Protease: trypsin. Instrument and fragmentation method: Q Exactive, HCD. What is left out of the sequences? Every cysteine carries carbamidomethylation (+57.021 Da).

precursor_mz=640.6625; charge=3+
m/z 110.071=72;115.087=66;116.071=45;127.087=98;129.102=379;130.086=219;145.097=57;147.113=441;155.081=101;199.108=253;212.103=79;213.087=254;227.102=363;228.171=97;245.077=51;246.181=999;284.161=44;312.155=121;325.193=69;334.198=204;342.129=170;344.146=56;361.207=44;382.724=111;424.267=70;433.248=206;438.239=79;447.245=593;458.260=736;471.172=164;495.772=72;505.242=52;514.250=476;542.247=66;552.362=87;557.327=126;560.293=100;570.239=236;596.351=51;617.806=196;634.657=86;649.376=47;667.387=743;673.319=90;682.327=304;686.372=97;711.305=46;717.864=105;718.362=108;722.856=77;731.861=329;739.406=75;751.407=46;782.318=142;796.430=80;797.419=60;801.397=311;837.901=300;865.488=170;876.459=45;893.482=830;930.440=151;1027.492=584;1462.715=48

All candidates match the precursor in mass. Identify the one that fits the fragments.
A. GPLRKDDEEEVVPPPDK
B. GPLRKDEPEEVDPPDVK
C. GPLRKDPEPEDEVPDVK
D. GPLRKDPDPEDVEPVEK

C - GPLRKDPEPEDEVPDVK. Per candidate, the matched b and y ions number 6 for A, 17 for B, 25 for C and 7 for D.

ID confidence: almost certain
Peaks accounted for: 246.181: y2, 893.482: b8, 667.387: b6, 458.260: y4, 447.245: b8^2, 1027.492: y9, 514.250: y9^2, 147.113: y1, 129.102: y1-H2O, 227.102: internal PE, 731.861: b13^2, 801.397: y7, 682.327: b12^2, 837.901: b15^2, 213.087: internal DP, 199.108: internal PE-CO, 570.239: internal PEDEV, 130.086: y1-NH3, 334.198: b6^2, 617.806: b11^2, 865.488: a8, 342.129: internal DPE, 471.172: internal EPED, 930.440: y8, 557.327: y5, 312.155: internal VPD, 382.724: b7^2, 155.081: b2, 560.293: b10^2, 127.087: a2, 686.372: y6, 228.171: y2-H2O, 673.319: b12-H2O^2, 552.362: b5, 634.657: p-H2O^3, 438.239: b8-H2O^2, 722.856: b13-H2O^2, 495.772: b9^2, 424.267: b4, 325.193: b6-H2O^2, 344.146: internal DEV, 505.242: y9-H2O^2, 245.077: internal ED, 1462.715: b13, 649.376: b6-H2O, 876.459: b8-NH3, 361.207: y3